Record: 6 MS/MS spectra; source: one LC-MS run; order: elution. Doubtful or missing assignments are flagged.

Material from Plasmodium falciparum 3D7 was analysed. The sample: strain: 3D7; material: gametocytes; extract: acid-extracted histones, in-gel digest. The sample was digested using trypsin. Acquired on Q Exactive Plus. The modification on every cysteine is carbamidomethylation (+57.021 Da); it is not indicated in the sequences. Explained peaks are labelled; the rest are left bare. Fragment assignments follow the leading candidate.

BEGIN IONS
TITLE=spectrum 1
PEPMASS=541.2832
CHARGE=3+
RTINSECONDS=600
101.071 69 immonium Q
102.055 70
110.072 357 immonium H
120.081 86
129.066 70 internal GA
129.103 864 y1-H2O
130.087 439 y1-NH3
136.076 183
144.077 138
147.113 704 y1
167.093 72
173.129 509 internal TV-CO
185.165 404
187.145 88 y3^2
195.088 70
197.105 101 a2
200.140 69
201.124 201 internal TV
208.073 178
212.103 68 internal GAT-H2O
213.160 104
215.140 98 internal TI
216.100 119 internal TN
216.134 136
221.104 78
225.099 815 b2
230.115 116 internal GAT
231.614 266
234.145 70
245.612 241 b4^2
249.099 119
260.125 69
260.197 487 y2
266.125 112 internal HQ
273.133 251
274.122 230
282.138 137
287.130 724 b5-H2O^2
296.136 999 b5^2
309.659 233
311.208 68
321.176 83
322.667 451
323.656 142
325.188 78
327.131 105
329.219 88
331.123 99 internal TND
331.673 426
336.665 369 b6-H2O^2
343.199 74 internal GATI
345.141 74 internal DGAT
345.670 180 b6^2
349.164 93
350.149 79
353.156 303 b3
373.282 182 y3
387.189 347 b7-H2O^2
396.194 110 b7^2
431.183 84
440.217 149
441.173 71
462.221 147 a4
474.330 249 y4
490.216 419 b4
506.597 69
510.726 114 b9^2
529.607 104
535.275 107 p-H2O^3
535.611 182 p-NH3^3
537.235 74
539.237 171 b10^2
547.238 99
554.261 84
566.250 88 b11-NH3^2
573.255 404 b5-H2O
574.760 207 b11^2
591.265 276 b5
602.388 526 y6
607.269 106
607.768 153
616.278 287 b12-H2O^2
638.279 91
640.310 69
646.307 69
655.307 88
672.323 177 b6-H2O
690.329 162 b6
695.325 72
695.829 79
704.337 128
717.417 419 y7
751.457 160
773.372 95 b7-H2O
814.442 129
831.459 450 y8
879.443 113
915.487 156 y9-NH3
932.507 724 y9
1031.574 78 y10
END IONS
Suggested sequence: SHQHTVTNDGATILK
Confidence in the match: very high
Formula: C68H112N22O24 | Protein: CCT-beta (PF3D7_0306800, O97247) | Species: Plasmodium falciparum | Observed mass: 1620.828 Da

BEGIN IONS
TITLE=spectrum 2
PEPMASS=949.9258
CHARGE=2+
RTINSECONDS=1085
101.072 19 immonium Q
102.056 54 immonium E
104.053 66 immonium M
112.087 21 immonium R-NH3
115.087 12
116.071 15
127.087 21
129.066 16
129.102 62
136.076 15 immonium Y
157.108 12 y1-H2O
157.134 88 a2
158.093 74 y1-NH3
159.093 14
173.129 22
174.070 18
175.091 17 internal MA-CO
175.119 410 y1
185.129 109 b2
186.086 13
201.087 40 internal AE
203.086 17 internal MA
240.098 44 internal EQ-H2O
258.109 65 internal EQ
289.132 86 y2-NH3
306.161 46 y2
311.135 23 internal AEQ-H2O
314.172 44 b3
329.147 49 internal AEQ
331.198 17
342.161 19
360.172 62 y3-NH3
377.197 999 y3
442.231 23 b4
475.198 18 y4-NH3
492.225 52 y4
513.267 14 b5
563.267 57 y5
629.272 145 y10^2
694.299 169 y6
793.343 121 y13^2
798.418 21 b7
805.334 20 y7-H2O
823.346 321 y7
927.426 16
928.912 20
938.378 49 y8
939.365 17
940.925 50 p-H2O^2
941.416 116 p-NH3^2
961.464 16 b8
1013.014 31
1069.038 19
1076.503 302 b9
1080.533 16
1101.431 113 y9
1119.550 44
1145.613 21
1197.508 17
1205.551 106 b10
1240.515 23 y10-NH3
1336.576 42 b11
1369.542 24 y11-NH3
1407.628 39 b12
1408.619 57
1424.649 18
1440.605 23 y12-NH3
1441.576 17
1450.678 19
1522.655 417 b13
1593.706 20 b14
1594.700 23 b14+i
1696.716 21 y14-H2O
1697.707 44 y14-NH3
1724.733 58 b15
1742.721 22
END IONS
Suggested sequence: LAEQAERYDEMADAMR
Confidence in the match: very high
Formula: C77H123N23O29S2 | Protein: 14-3-3 protein I (14-3-3I, C0H4V6) | Species: Plasmodium falciparum | Observed mass: 1897.837 Da

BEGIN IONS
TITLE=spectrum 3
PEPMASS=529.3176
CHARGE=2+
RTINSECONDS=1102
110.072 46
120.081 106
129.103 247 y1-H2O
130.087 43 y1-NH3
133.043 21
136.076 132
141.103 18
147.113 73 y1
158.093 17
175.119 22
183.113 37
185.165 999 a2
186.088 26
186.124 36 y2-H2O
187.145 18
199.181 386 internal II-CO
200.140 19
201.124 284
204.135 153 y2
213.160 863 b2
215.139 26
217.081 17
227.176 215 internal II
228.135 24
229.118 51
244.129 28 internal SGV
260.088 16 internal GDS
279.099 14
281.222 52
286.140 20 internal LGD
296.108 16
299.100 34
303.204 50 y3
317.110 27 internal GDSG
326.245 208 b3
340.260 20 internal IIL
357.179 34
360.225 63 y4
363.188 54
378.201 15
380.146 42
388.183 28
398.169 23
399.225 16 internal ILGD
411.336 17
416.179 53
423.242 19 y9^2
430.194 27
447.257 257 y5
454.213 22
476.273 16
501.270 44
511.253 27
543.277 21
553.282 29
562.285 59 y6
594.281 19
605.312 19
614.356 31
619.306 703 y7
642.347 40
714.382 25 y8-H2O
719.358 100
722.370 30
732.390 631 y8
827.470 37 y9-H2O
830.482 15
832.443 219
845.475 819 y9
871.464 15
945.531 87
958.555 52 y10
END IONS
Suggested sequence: VIILGDSGVGK
Confidence in the match: low
Observed mass: 1056.621 Da

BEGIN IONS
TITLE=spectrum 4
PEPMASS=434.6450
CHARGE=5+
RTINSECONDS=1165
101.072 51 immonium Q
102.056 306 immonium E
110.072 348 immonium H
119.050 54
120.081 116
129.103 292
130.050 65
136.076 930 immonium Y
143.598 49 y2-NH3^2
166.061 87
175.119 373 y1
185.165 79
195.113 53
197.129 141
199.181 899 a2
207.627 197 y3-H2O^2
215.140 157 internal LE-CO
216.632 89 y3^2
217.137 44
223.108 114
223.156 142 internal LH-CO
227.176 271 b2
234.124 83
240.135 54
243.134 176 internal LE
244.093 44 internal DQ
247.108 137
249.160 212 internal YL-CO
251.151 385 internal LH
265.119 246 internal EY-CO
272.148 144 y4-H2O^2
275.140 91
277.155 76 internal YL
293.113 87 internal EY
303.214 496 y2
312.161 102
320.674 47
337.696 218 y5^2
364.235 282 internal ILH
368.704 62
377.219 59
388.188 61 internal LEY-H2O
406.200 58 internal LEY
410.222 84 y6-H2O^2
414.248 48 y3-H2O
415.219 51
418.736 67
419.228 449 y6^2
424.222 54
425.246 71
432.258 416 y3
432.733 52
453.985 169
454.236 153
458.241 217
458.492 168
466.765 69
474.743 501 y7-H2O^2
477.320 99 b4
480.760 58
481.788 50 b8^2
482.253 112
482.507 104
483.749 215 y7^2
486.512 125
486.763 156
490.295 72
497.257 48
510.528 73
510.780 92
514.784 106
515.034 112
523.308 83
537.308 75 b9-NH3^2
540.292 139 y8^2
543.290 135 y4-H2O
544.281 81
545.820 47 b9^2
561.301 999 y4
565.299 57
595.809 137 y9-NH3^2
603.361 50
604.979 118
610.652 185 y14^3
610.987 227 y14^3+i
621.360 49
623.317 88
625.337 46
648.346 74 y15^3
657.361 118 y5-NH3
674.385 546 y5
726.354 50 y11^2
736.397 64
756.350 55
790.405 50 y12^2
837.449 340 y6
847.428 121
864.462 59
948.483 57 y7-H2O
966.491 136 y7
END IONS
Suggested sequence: IILHLKEDQLEYLEEKR
Confidence in the match: very high
Formula: C98H161N25O30 | Protein: Heat shock protein 90 (PF3D7_0708400, Q8IC05) | Species: Plasmodium falciparum | Observed mass: 2168.189 Da

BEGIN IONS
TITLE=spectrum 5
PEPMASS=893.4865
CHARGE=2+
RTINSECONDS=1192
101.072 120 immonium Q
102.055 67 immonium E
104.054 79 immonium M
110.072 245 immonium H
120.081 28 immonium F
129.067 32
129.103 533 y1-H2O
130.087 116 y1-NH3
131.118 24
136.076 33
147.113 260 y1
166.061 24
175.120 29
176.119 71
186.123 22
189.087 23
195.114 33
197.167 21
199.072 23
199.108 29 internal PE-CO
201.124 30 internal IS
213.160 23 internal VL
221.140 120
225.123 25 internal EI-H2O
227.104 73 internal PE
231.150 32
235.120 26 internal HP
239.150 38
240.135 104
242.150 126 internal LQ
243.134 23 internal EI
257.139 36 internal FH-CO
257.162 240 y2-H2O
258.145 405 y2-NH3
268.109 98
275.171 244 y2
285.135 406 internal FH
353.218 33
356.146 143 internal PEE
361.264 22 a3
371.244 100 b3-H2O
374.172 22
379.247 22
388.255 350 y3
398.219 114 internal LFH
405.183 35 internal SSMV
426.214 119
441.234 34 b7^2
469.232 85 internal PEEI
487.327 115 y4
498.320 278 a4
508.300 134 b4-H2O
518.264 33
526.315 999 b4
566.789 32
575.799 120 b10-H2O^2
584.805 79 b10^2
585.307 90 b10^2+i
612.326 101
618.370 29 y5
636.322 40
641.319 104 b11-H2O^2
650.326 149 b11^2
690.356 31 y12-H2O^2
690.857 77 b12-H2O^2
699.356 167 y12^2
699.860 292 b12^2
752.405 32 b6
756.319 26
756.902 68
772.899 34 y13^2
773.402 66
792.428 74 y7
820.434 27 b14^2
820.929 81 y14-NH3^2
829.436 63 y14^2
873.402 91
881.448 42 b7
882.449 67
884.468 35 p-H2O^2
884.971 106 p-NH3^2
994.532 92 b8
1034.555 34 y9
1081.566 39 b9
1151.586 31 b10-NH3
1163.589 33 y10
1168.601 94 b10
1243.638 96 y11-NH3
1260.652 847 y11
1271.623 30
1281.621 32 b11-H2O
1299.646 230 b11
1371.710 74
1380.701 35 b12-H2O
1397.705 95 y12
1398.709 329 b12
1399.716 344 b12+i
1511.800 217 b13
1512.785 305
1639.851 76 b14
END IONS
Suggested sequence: KLFHPEEISSMVLQK
Confidence in the match: very high
Formula: C81H132N20O23S | Protein: Heat shock 70 kDa protein (P11144) | Species: Plasmodium falciparum | Observed mass: 1784.958 Da

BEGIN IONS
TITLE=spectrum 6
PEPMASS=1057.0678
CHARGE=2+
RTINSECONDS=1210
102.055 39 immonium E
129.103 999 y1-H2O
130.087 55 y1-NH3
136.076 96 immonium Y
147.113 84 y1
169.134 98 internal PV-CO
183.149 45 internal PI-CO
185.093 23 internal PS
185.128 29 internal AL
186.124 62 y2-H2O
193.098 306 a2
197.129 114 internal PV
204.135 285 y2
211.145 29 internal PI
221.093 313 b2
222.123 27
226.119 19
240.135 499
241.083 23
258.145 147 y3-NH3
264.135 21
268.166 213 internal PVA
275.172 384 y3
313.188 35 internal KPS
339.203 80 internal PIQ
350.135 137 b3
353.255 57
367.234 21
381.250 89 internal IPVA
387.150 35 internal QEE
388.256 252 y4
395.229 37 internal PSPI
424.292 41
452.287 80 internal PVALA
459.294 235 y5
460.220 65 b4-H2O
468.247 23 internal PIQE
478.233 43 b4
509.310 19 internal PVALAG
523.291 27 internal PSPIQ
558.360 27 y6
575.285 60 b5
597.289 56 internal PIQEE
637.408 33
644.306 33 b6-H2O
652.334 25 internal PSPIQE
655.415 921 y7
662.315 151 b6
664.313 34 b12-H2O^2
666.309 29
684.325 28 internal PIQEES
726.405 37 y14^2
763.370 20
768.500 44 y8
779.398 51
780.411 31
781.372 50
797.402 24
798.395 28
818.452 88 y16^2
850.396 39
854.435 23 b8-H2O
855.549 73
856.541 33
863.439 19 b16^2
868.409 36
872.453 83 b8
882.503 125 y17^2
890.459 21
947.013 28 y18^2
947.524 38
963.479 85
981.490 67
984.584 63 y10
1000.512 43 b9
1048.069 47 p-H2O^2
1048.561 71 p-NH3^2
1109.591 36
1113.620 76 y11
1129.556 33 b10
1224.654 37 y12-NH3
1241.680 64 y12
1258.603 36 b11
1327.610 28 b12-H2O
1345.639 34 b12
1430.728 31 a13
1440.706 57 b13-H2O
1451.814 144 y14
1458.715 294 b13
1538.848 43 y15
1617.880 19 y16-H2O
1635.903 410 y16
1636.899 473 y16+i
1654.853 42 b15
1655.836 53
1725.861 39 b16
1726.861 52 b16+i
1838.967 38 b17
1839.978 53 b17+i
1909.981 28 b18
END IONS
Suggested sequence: GYEKPSPIQEESIPVALAGK
Confidence in the match: very high
Formula: C95H153N23O31 | Protein: RNA helicase (PF3D7_0320800, O97285) | Species: Plasmodium falciparum | Observed mass: 2112.121 Da